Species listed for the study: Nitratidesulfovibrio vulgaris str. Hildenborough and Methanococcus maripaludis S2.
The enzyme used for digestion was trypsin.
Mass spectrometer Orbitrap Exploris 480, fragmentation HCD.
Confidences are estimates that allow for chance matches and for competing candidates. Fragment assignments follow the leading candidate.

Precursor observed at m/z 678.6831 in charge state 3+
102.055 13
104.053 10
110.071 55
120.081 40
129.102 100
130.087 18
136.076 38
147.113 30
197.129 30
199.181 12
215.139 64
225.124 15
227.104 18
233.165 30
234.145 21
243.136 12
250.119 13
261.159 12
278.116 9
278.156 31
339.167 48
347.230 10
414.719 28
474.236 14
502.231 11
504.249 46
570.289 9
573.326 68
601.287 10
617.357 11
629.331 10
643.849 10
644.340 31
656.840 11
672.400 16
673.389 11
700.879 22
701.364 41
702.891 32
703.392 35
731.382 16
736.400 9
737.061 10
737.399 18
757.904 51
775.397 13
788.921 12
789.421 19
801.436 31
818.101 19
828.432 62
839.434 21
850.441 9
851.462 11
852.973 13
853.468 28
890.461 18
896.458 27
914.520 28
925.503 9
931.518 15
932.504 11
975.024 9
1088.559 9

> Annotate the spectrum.
147.113: y1 | 234.145: y2 | 347.230: y3 | 573.326: y5 | 672.400: y6 | 801.436: y7 | 914.520: y8 | 643.849: y11 2+ | 701.364: y12 2+ | 757.904: y13 2+ | 839.434: y14 2+ | 896.458: y15 2+ | 243.136: b2 | 129.102: y1-H2O | 130.087: y1-NH3 | 225.124: b2-H2O | 339.167: b3-H2O | 502.231: b4-H2O | 102.055: a1 | 215.139: a2 | 136.076: imm(Y)

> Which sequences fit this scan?
ELNYLDDEKIEVPEISK (confidence 0.99)

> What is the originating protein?
Flagella accessory protein D (flaD, Q6LWN9, Methanococcus maripaludis), residues 112 to 128.

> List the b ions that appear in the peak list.
b2.

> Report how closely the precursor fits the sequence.
The calculated value is m/z 678.6808, and the resulting error is +3.4 ppm.

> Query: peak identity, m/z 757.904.
Assignment for m/z 757.904: y13 2+, i.e. the last 13 residues (LDDEKIEVPEISK), charge 2+.